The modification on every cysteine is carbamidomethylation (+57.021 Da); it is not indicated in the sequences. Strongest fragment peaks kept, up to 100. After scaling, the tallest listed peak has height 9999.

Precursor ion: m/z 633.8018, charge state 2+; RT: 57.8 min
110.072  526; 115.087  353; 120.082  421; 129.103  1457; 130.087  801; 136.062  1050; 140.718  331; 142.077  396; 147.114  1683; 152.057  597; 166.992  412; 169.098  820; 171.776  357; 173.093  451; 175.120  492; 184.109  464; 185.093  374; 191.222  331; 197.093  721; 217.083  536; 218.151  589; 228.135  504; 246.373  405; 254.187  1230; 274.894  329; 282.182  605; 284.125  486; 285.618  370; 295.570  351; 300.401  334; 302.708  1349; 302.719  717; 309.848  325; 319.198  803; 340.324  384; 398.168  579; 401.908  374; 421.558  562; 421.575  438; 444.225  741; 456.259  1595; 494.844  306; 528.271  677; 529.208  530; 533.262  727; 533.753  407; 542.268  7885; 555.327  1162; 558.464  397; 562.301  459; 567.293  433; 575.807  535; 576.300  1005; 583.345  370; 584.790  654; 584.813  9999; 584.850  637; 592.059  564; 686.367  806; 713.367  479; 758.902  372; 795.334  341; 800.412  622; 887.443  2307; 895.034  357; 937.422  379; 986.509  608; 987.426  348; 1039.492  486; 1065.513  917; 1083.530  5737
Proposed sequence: LS[Phospho]VSNMVHTAK - 99%
Chemical formula: C50H88N15O19PS; Matched intensity: 38%; Measured neutral mass: 1265.589 Da; Order taken from the database: L1-S2
Fragment ions: y1 (147.11); y2 (218.15); y3 (319.20); y4 (456.26); y5 (555.33); y6 (686.37); y7 (800.41); y8 (887.44); y8++ (444.23); y9 (986.51); y1-H2O (129.10); y1-NH3 (130.09); y10-H3PO4++ (528.27); b3-H3PO4 (282.18); b7-H3PO4 (713.37); prec-H3PO4++ (584.81); Imm-H (110.07)

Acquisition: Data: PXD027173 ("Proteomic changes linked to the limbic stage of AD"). The sample analysed here came from Homo sapiens. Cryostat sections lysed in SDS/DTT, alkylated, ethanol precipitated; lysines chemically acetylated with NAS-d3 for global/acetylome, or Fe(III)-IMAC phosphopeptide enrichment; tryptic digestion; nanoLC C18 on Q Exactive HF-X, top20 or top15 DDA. Experimental condition: material: brain tissue, perirhinal cortex; clinical group: Alzheimer's disease (Braak stage III-IV); extract: Fe(III)-IMAC phosphopeptide enrichment. The proteins were cleaved with trypsin. Peptides were fragmented with HCD.